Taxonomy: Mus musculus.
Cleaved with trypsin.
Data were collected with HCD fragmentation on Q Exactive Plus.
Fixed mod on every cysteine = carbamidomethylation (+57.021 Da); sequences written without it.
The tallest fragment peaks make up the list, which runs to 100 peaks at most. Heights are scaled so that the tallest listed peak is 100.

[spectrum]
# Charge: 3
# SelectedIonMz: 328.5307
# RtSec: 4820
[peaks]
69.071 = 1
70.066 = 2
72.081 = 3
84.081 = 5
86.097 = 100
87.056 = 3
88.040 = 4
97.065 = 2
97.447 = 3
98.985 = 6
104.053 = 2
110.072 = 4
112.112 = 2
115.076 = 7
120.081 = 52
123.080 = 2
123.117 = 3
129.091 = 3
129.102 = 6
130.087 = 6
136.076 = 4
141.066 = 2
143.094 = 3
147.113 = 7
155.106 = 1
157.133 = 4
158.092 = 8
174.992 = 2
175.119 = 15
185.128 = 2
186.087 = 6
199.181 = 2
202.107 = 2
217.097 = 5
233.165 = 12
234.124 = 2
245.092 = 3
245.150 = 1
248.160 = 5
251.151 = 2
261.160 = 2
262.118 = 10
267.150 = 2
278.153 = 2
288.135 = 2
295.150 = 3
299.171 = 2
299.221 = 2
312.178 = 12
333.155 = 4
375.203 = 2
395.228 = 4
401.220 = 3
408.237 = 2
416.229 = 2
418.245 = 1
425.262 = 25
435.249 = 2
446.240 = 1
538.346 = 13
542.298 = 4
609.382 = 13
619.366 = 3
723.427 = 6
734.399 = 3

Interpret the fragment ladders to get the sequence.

The precursor at m/z 328.5307, charge 3+, has a neutral mass of 982.570 Da.

Reading from the C-terminal end, the y series starts at water plus a proton (19.018):
y1 175.119: +156.101 = R
y2 312.178: +137.059 = H
y3 425.262: +113.084 = L/I
y4 538.346: +113.084 = L/I
y5 609.382: +71.036 = A
y6 723.427: +114.045 = N
From the last y ion up to MH+: 260.15 = a gap, perhaps F + L/I

b series, reading in from the N-terminus, initial value a proton (1.007):
b2 261.160: +260.153 = a gap, perhaps F + L/I
b3 375.203: +114.043 = N
b4 446.240: +71.037 = A

Putting the steps together: (260.153 Da)NALLHR. This is not a full sequence. L = Leu or Ile.

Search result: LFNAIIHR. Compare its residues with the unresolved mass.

LF accounts for the 260.153 gap (calc. 260.152).
Whole peptide: calculated 982.571 Da, measured 982.570.

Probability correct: 99%
Fragment assignments:
86.10  imm(L/I)
120.08  imm(F)
425.26  y3+
175.12  y1+
538.35  y4+
609.38  y5+
312.18  y2+
233.17  a2+
262.12  int(FN)
158.09  y1-NH3+
186.09  int(NA)
723.43  y6+
333.16  int(FNA)
157.13  int(AI-CO)
542.30  b5-NH3+
110.07  imm(H)
87.06  imm(N)
295.15  y2-NH3+
375.20  b3+
299.17  int(NAI)
261.16  b2+
185.13  int(AI)
251.15  int(IH)
234.12  int(FN-CO)
408.24  y3-NH3+
418.25  a4+
446.24  b4+